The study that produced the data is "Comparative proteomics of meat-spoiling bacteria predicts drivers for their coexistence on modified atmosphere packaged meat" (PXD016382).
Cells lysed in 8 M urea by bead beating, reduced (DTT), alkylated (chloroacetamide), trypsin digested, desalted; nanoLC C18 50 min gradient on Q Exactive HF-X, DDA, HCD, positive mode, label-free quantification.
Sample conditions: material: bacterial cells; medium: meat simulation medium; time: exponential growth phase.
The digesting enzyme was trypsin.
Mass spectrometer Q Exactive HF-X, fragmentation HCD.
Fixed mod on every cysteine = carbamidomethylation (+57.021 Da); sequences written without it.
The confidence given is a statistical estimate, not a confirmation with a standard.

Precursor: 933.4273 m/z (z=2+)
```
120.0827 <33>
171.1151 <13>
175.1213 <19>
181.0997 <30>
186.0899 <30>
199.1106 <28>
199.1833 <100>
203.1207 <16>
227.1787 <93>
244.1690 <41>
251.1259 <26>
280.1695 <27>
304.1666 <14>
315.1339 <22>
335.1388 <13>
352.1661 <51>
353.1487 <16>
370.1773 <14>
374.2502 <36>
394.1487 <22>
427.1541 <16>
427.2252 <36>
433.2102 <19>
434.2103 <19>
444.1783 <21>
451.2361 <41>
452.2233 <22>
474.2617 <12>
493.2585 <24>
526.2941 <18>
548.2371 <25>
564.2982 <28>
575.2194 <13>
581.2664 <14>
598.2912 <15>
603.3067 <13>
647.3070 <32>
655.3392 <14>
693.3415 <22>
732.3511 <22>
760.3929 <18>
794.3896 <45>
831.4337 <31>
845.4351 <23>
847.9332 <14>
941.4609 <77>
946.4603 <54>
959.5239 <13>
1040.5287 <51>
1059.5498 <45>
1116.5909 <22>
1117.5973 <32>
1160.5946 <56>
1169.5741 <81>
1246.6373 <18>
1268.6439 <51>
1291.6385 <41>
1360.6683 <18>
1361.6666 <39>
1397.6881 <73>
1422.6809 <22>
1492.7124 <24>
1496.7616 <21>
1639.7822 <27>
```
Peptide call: ANEEMMTLDAIVDEER
Confidence: 99%
Other possibilities: -
Formula: C75H124N20O31S2
Monoisotopic mass: 1864.8183 Da
Error: +11.7 ppm
Explained intensity: 24%
Cleavages seen: 14 of 15
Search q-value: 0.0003
Species: Brochothrix thermosphacta
Neutral mass: 1864.840 Da
Fragment assignments:
  175.1213 y1
  186.0899 b2
  304.1666 y2
  315.1339 b3
  427.1541 b4-NH3
  433.2102 y3
  444.1783 b4
  548.2371 y4
  575.2194 b5
  647.3070 y5
  760.3929 y6
  831.4337 y7
  946.4603 y8
  1059.5498 y9
  1160.5946 y10
  1291.6385 y11
  1422.6809 y12
Further peaks fit a co-eluting peptide: GNPTVEVEVFTEAGGFGR, 2+, precursor 933.47. Ions: b4 370.1773, y5 493.2585, y6 564.2982, b6 598.2912, y7 693.3415, y8 794.3896, y9 941.4609, y10 1040.5287, y11 1169.5741, y12 1268.6439, y13 1397.6881, y14 1496.7616